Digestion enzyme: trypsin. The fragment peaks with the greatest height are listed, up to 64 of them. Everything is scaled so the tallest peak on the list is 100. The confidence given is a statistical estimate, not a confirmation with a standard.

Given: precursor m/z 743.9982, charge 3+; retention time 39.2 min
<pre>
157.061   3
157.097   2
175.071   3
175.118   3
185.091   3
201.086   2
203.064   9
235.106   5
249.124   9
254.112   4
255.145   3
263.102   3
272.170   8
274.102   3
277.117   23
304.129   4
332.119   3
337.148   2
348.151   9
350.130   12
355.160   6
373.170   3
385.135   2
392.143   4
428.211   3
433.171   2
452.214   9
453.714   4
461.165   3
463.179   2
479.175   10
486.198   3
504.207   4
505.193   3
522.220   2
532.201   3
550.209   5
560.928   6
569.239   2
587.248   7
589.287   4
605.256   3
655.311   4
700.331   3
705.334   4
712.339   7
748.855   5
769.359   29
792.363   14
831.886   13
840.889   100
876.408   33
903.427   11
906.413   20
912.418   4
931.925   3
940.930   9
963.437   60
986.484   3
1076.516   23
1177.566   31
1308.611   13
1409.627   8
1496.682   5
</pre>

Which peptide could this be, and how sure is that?
SDFEAPSSTMTIGHGGGYYPR - firm, 99%

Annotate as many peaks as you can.
internal PS-CO	157.097
a2	175.071
y1	175.118
internal PS	185.091
internal EA	201.086
b2	203.064
internal DF-CO	235.106
internal FE-CO	249.124
y2-NH3	255.145
internal DF	263.102
y2	272.170
internal FE	277.117
b3-H2O	332.119
internal FEA	348.151
b3	350.130
internal PSST	373.170
internal DFE	392.143
y8++	453.714
b4-H2O	461.165
internal DFEA	463.179
b4	479.175
internal PSSTM	504.207
a5	522.220
b5-H2O	532.201
b5	550.209
y11++	589.287
internal PSSTMT	605.256
y5	655.311
y13++	705.334
y6	712.339
y14++	748.855
y7	769.359
y15++	792.363
y16-H2O++	831.886
y16++	840.889
y17++	876.408
y8	906.413
y18-H2O++	931.925
y18++	940.930
y9	963.437
y10	1076.516
y11	1177.566
y12	1308.611
y14	1496.682

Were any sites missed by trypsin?
None were missed.

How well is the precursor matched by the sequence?
Theory gives m/z 744.0005; the error is then -3.1 ppm.

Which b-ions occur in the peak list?
b2, b3, b4 and b5.